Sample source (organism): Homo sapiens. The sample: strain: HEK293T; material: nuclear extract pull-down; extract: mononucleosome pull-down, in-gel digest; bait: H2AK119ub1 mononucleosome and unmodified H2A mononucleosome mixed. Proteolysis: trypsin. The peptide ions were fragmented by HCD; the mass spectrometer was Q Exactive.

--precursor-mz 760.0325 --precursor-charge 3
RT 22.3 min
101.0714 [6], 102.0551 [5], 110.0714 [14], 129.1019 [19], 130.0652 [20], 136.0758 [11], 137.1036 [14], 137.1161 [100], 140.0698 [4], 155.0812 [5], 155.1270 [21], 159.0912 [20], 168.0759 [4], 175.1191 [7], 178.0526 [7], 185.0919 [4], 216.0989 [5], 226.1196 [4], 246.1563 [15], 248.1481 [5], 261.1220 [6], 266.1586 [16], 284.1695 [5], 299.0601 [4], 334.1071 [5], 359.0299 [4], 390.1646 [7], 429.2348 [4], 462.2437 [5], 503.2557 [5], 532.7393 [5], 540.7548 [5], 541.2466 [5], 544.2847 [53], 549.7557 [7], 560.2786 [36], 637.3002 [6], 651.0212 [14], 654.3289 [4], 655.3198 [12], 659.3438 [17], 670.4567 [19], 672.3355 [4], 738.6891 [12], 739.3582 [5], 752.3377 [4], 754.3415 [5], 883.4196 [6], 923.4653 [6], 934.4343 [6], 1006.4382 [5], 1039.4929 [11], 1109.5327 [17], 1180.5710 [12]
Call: K(+8.01)LGEM(+15.99)WNNTAADDK(+8.01)QPYEK(+8.01) (confidence 80%); alternatively K(+8.01)LGEMW(+15.99)NNTAADDK(+8.01)QPYEK(+8.01) (confidence 10%)
The site of the modification is ambiguous.
Ion assignments, taking the likeliest candidate: imm. Q 101.0714 | imm. E 102.0551 | imm. Y 136.0758 | y1-H2O+ 137.1161 | y1+ 155.1270 | imm. W 159.0912 | y2-H2O+ 266.1586 | y2+ 284.1695 | internal GEM(+15.99) 334.1071 | internal PYE 390.1646 | y7++ 462.2437 | b9-H2O++ 540.7548 | b9-NH3++ 541.2466 | y4+ 544.2847 | b9++ 549.7557 | y5-H2O+ 654.3289 | y5-NH3+ 655.3198 | y5+ 672.3355 | b6-NH3+ 752.3377 | prec-NH3+++ 754.3415 | b7+ 883.4196 | y7+ 923.4653 | y17-NH3++ 1006.4382 | y9+ 1109.5327 | y10+ 1180.5710